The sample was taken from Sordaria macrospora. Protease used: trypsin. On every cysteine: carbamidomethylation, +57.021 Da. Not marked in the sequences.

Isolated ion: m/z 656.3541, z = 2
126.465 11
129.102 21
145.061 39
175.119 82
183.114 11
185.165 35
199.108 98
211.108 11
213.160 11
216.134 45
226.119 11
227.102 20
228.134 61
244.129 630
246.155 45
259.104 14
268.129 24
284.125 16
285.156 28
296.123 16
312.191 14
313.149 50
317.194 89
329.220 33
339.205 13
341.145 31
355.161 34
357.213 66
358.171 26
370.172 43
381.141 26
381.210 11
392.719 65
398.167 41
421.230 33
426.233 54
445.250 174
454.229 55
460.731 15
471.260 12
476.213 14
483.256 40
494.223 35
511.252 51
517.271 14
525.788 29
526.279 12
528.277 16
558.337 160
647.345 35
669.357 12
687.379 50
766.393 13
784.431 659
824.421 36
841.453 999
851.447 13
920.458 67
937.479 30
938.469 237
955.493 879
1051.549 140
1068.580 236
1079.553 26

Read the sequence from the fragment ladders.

For precursor m/z 656.3541 and charge 2+: neutral mass 1310.694 Da.

y ions read from the C-terminal end; the starting point is water plus a proton (19.018):
y1 175.119: +156.101 = R
y2 246.155: +71.036 = A
y3 317.194: +71.039 = A
y4 445.250: +128.056 = Q
y5 558.337: +113.087 = L/I
y6 687.379: +129.042 = E
y7 784.431: +97.052 = P
y8 841.453: +57.022 = G
y9 955.493: +114.040 = N
y10 1068.580: +113.087 = L/I
Remaining mass between the last y ion and MH+: 243.12 = a gap that fits D + K, or R + S (order open)

b series | from N-terminus | start H+ (1.007):
b2 145.061: +144.054 = a gap that fits G + S (order open)
b3 244.129: +99.068 = V
b4 357.213: +113.084 = L/I
b5 471.260: +114.047 = N
b6 528.277: +57.017 = G

Putting the steps together: <144.054>VLNGPELQAAR. This is not a full sequence. L stands for leucine or isoleucine, which have the same mass.

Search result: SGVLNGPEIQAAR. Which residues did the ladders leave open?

SG weighs 144.053, for the gap of 144.054.
Total: 1310.694 Da calculated, 1310.694 Da from the precursor.

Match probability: 99%
Ion assignments: b2 145.061 | y1 175.119 | int VL-CO 185.165 | int PE-CO 199.108 | int VL 213.160 | a3 216.134 | b3-H2O 226.119 | int PE 227.102 | int LN 228.134 | b3 244.129 | y2 246.155 | int GPE 284.125 | int LNG 285.156 | y3 317.194 | a4 329.220 | b4-H2O 339.205 | b4 357.213 | y7++ 392.719 | int NGPE 398.167 | y8++ 421.230 | y4 445.250 | b5-NH3 454.229 | b5 471.260 | b6-NH3 511.252 | y10-H2O++ 525.788 | y10-NH3++ 526.279 | b6 528.277 | y5 558.337 | precursor-H2O++ 647.345 | y6 687.379 | y7 784.431 | y8-NH3 824.421 | y8 841.453 | y9-H2O 937.479 | y9-NH3 938.469 | y9 955.493 | y10-NH3 1051.549 | y10 1068.580